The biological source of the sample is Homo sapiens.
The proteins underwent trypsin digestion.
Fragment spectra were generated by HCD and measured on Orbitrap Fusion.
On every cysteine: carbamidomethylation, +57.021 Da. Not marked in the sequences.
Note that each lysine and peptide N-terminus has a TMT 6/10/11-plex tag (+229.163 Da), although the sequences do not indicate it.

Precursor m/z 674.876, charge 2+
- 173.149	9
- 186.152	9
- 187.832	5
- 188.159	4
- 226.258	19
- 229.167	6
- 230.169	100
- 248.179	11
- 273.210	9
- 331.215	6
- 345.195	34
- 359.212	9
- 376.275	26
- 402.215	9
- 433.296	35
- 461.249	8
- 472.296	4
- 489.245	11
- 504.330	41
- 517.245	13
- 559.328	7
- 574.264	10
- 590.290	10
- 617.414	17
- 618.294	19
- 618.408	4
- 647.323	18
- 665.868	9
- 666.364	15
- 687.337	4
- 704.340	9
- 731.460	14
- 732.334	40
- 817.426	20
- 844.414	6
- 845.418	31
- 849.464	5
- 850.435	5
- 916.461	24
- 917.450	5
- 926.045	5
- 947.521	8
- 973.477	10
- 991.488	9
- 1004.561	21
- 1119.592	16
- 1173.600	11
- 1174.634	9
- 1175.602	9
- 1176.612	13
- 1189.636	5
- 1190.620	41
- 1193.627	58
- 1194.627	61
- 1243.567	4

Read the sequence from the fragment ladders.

For precursor m/z 674.876 and charge 2+: neutral mass 1347.737 Da.

y ladder, read from the C-terminal end, beginning with water plus a proton (19.018):
y1 376.275: +357.257 = K(+229.16)
y2 433.296: +57.021 = G
y3 504.330: +71.034 = A
y4 617.414: +113.084 = L/I
y5 731.460: +114.046 = N
y7 947.521: +216.061 = a gap, perhaps D + T, or E + S
y8 1004.561: +57.040 = G
Difference between MH+ and the last y ion: 344.18 = D with the terminal +229.16

b series, N-terminal residue first, counted from a proton (1.007):
b1 345.195: +344.188 = D with the terminal +229.16
b2 402.215: +57.020 = G
b3 489.245: +87.030 = S
b4 618.294: +129.049 = E
b5 732.334: +114.040 = N
b6 845.418: +113.084 = L/I
b7 916.461: +71.043 = A
b8 973.477: +57.016 = G
Difference between MH+ less water and the last b ion: 357.26 = K(+229.16)

The peptide assignment is DGSENLAGK, for which the calculated mass is 1347.740 Da. The ladders do not distinguish L from I.

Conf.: secure
Labelled peaks: y1 376.275; y2 433.296; y3 504.330; y4 617.414; y5 731.460; y7 947.521; y8 1004.561; b1 345.195; b2 402.215; b3 489.245; b4 618.294; b5 732.334; b6 845.418; b7 916.461; b8 973.477; a3 461.249; a5 704.340; a6 817.426; parent-H2O++ 665.868; parent-NH3++ 666.364; tag ion 230.169